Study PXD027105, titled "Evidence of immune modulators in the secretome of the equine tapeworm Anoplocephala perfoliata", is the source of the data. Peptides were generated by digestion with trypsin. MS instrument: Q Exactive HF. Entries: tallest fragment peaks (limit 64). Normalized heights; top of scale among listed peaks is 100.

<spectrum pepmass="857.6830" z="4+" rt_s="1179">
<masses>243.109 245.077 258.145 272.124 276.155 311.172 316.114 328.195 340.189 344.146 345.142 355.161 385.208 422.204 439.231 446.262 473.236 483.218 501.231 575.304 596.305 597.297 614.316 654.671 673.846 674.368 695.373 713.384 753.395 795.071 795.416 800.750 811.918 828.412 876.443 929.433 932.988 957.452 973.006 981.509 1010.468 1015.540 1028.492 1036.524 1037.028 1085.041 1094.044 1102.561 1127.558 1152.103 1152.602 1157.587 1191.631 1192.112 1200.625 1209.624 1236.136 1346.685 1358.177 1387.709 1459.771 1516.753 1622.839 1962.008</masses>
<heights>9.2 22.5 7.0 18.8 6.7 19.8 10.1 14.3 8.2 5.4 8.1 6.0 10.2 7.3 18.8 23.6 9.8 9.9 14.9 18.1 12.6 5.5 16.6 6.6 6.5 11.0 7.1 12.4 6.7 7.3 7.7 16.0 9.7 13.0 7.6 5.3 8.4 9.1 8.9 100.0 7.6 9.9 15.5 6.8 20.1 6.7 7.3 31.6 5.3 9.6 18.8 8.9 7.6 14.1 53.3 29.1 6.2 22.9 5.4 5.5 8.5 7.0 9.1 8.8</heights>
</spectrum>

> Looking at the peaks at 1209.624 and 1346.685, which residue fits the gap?
Difference 137.061, in line with histidine (H) (residue mass 137.059).

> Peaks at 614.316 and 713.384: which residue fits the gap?
Delta = 99.068; match: valine (V) (residue mass 99.068).

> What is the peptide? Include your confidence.
TQDGVLVDEAPVNQPLEYLHGHNNLVEGLEK - 0.99

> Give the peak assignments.
y2 +EK 276.155, y4 +GL 446.262, y5 +E 575.304, y6 +V 674.368, y9 +NNL 1015.540, y10 +H 1152.602, y11 +G 1209.624, y12 +H 1346.685, y12^2 673.846, y13 +L 1459.771, y14 +Y 1622.839, y14^2 811.918, y15^2 +E 876.443, y16^2 +L 932.988, y17 +P 1962.008, y17^2 981.509, y17^3 654.671, y19^2 +NQ 1102.561, y20^2 +V 1152.103, y21^2 +P 1200.625, y21^3 800.750, y22^2 +A 1236.136, y24^2 +DE 1358.177, b3 +TQD 345.142, b5 +GV 501.231, b6 +L 614.316, b7 +V 713.384, b8 +D 828.412, b9 +E 957.452, b10 +A 1028.492, y2-H2O 258.145, y17-NH3^2 973.006, y18-H2O^2 1036.524, y18-NH3^2 1037.028, y19-NH3^2 1094.044, y21-NH3^2 1192.112, b5-H2O 483.218, b6-H2O 596.305, b7-H2O 695.373, a5 473.236, int(NQ) 243.109, int(DE) 245.077, int(DGV) 272.124, int(PVN) 311.172, int(DEA) 316.114, int(PLE) 340.189, int(VDE) 344.146, int(DGVL) 385.208, int(PVNQ) 439.231, int(PLEYLH) 753.395